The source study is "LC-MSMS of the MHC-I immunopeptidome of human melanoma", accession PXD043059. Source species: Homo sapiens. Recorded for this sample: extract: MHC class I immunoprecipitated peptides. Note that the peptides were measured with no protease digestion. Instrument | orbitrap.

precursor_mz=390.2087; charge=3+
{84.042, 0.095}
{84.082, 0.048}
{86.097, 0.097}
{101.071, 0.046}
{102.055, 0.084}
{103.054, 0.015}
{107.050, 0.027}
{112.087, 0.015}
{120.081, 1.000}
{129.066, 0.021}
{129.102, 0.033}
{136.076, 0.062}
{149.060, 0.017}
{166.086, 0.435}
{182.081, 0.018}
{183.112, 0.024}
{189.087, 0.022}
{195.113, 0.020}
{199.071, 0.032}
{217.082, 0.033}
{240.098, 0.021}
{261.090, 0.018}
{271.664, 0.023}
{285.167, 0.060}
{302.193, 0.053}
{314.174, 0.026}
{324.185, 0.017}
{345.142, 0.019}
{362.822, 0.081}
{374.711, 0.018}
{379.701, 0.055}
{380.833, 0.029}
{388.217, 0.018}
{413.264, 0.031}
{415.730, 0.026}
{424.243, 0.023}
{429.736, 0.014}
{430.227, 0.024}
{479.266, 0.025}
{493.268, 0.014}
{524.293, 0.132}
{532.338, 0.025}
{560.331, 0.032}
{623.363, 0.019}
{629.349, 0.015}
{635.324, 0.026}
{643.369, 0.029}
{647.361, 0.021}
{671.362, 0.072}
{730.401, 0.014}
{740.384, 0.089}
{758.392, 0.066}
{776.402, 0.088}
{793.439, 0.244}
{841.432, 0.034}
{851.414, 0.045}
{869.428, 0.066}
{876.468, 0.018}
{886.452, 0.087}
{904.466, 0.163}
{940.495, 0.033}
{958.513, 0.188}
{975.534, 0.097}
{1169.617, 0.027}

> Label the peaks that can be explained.
120.081 -> immonium F | 166.086 -> y1 | 904.466 -> b7 | 776.402 -> b6 | 886.452 -> b7-H2O | 102.055 -> immonium E | 758.392 -> b6-H2O | 285.167 -> b2 | 379.701 -> b6-H2O^2+ | 84.082 -> immonium K-NH3 | 101.071 -> immonium Q | 217.082 -> internal-SE | 199.071 -> internal-SE-H2O | 560.331 -> b4 | 413.264 -> b3 | 532.338 -> a4 | 271.664 -> b4-H2O^2+ | 189.087 -> internal-SE-CO | 647.361 -> b5 | 345.142 -> internal-SEQ | 876.468 -> a7 | 324.185 -> b5^2+ | 112.087 -> immonium R-NH3 | 629.349 -> b5-H2O | 493.268 -> b8-H2O^2+

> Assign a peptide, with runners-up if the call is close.
1. RQKFSEQVF, probability 99%

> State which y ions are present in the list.
y1.

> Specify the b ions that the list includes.
b2, b3, b4, b5, b6 and b7.